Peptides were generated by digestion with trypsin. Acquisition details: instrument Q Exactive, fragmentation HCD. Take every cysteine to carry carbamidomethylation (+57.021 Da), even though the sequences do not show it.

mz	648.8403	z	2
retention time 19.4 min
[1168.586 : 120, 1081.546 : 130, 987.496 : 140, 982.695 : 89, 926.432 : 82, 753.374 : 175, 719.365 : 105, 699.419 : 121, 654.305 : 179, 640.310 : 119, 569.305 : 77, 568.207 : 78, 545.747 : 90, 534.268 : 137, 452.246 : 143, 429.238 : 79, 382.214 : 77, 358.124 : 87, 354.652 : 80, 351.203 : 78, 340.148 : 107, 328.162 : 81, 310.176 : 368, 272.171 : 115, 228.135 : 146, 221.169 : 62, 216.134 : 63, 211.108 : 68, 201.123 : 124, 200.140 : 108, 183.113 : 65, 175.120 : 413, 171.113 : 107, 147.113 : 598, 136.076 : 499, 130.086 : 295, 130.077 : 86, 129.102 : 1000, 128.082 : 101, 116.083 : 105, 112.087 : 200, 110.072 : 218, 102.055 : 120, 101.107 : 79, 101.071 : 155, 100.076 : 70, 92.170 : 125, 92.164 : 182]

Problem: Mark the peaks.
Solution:
Imm-Q	101.071
a1	101.107
y1-H2O	129.102
y1-NH3	130.086
Imm-Y	136.076
y1	147.113
b2	216.134
y2	310.176
y4	452.246
y6	654.305
y7	753.374
b10	987.496
y10	1081.546
y11	1168.586

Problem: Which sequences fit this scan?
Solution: KSTQVVSDAAYK (confident)

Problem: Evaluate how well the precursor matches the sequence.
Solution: m/z (calc) = 648.8433; error = -4.7 ppm.

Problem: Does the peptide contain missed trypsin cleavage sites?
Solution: 1 (after K1).

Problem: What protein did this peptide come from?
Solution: LIM zinc-binding domain-containing Nebulette (Nebl, Q9DC07), residues 148 to 159.

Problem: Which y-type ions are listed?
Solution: y1, y2, y4, y6, y7, y10 and y11.